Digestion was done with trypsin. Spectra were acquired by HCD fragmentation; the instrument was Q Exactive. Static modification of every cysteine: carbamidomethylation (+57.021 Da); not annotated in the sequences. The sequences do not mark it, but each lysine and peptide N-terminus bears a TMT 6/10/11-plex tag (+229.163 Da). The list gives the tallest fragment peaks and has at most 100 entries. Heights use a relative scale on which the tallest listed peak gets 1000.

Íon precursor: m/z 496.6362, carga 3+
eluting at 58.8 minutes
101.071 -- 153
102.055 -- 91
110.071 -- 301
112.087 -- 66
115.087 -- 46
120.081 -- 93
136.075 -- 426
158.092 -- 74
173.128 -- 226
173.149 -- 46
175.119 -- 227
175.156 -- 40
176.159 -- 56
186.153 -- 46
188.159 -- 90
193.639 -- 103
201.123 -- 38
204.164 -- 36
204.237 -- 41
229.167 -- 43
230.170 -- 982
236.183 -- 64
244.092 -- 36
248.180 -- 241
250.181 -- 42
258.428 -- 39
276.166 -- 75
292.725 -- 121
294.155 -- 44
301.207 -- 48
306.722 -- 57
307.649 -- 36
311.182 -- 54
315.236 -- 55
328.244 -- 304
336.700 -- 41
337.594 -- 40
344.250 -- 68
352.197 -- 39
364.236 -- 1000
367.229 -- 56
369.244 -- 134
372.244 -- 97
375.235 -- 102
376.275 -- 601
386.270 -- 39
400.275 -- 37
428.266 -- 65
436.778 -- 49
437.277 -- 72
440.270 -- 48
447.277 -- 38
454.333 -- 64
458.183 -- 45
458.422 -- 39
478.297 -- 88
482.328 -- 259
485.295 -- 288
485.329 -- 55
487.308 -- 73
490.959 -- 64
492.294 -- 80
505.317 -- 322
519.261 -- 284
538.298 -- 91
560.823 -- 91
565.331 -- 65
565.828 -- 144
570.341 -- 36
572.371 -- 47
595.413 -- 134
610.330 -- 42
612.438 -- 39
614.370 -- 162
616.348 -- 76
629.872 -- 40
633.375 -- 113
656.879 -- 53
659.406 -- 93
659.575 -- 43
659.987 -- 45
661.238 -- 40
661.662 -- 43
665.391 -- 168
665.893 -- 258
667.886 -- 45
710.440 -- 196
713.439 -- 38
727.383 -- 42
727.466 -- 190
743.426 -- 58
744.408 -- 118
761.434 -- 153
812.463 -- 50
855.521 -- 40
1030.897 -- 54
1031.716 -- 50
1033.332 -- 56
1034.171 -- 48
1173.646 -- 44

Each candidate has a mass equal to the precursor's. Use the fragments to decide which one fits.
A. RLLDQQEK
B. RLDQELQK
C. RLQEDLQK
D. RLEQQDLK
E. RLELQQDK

Candidate A. Matching b and y ions: 14 for A, 4 for B, 4 for C, 4 for D and 4 for E.

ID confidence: confident
Assignments:
ion	m/z
b4^2+	364.236
tag ion	230.170
y1	376.275
y2	505.317
b2-17	482.328
b4-17	710.440
b4	727.466
y4	761.434
imm. Q	101.071
b3-17	595.413
y4-17	744.408
y3	633.375
b1^2+	193.639
imm. E	102.055
b6^2+	492.294
y3-17	616.348
y2-18	487.308
imm. R-17	112.087
b5^2+	428.266
parent-17^3+	490.959
y4-18	743.426
b3^2+	306.722
b2^2+	250.181
b5	855.521
b1	386.270
b3	612.438